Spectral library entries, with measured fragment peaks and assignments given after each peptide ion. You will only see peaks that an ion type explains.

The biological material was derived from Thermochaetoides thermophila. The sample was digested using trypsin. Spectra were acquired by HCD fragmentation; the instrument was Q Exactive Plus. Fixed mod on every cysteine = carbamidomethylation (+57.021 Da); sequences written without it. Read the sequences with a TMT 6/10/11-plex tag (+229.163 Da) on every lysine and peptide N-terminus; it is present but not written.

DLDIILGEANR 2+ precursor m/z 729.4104
112.09	49	imm(R-NH3)
158.09	84	y1-NH3
175.12	345	y1
186.09	41	internal AN
230.17	305	tag ion
272.13	128	y2-NH3
300.15	49	internal LGE
343.17	70	y3-NH3
345.20	421	b1
360.20	326	y3
430.28	77	a2
458.28	134	b2
546.26	165	y5
573.31	999	b3
642.32	62	y6-NH3
658.40	45	a4
659.35	155	y6
686.39	566	b4
720.41	120	precursor-H2O^2
720.90	268	precursor-NH3^2
771.48	41	a5
772.43	234	y7
799.47	657	b5
885.51	815	y8
912.56	291	b6
969.58	134	b7
983.51	44	y9-NH3
1000.54	226	y9
1098.62	249	b8
1113.62	402	y10
1169.66	82	b9
Match confidence: firm